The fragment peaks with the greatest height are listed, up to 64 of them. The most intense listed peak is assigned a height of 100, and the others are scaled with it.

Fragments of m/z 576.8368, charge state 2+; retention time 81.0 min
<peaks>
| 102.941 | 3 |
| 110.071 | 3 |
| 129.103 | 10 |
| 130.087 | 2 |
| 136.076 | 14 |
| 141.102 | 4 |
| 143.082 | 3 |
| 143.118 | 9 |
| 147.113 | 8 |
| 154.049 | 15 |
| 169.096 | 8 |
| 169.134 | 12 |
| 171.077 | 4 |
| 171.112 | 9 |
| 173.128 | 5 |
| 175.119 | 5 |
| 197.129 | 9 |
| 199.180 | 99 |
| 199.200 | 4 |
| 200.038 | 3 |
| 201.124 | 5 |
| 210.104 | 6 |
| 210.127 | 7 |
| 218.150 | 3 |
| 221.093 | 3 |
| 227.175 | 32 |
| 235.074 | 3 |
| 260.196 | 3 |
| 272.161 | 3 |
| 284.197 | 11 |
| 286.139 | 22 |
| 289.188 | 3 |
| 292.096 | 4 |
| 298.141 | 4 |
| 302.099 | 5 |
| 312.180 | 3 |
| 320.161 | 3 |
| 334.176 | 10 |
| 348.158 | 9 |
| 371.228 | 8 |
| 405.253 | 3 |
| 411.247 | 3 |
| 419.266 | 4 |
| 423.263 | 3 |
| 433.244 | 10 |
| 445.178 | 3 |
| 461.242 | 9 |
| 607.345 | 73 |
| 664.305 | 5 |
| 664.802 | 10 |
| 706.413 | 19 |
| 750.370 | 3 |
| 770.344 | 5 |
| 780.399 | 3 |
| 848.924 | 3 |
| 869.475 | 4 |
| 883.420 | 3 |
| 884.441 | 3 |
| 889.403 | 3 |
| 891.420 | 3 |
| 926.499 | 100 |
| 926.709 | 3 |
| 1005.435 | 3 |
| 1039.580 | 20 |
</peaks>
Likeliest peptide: ILGYVPSYIK - 0.99
Theoretical neutral mass: 1151.6590 Da; Precursor mass error: +0.0 ppm; Backbone bonds with an ion: 8 of 9; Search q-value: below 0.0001; Neutral mass: 1151.659 Da
Ions assigned:
926.499 → y8+
199.180 → a2+
607.345 → y5+
227.175 → b2+
1039.580 → y9+
706.413 → y6+
136.076 → immonium Y
169.134 → int VP-CO
284.197 → b3+
433.244 → int LGYV
334.176 → int LGY
129.103 → y1-H2O+
197.129 → int VP
461.242 → int PSYI
348.158 → int PSY
147.113 → y1+
869.475 → y7+
320.161 → int GYV
423.263 → y3+
260.196 → y2+
221.093 → int GY
130.087 → y1-NH3+
Probable second peptide in the scan: IGDIPAEM[Oxidation]IEDDVHR/3 at m/z 575.94, with b2+ 171.112, y1+ 175.119, b3+ 286.139, y2+ 312.180, y3+ 411.247, y6+ 770.344, y7+ 883.420

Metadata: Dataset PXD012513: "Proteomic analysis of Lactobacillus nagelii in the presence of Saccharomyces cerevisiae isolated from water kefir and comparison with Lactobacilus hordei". Sample details: organism: Liquorilactobacillus hordei; strain: TMW 1.1822; material: whole culture cells; treatment: none (single culture); time: 10 hour; medium: water kefir medium. Peptides were generated by digestion with trypsin. The peptide ions were fragmented by HCD; the mass spectrometer was Q Exactive HF.